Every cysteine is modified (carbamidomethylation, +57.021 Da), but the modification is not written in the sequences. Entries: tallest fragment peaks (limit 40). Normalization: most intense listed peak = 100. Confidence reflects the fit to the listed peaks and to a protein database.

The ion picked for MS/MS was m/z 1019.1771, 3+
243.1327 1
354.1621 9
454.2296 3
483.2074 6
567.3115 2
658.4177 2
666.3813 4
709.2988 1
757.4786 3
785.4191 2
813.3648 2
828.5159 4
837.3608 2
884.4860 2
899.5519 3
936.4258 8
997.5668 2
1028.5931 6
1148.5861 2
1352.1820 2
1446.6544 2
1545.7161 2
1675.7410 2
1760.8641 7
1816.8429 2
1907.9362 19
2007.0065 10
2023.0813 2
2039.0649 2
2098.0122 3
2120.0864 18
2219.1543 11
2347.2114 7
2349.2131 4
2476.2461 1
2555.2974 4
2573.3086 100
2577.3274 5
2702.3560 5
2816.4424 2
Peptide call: [-17.0265]-QELEPEQVLVFCDDKDVEAAVDLALVK (99%)
PTMs: cyclisation to pyroglutamate on the N-terminus
Formula: C135H215N31O47S
Calculated monoisotopic mass: 3054.5107 Da
Share of listed intensity explained: 87%
Cleavages seen: 14 of 26
Observed mass: 3054.509 Da
Stretches of unproven order: Q1-L3, C12-V17, D22-K27
Fragment assignments:
* 243.1327 = internal EL
* 354.1621 = b3
* 454.2296 = internal PEQV
* 483.2074 = b4
* 567.3115 = internal PEQVL
* 658.4177 = y6
* 666.3813 = internal PEQVLV
* 709.2988 = b6
* 757.4786 = y7
* 828.5159 = y8
* 837.3608 = b7
* 899.5519 = y9
* 936.4258 = b8
* 1028.5931 = y10
* 1148.5861 = b10
* 1760.8641 = y16
* 1907.9362 = y17
* 2007.0065 = y18
* 2120.0864 = y19
* 2219.1543 = y20
* 2347.2114 = y21
* 2476.2461 = y22
* 2555.2974 = y23-H2O
* 2573.3086 = y23
* 2702.3560 = y24

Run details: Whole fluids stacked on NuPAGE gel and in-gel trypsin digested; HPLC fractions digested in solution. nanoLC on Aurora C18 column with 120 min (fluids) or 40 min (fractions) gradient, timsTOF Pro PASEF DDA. The digesting enzyme was trypsin. Data acquired on timsTOF Pro.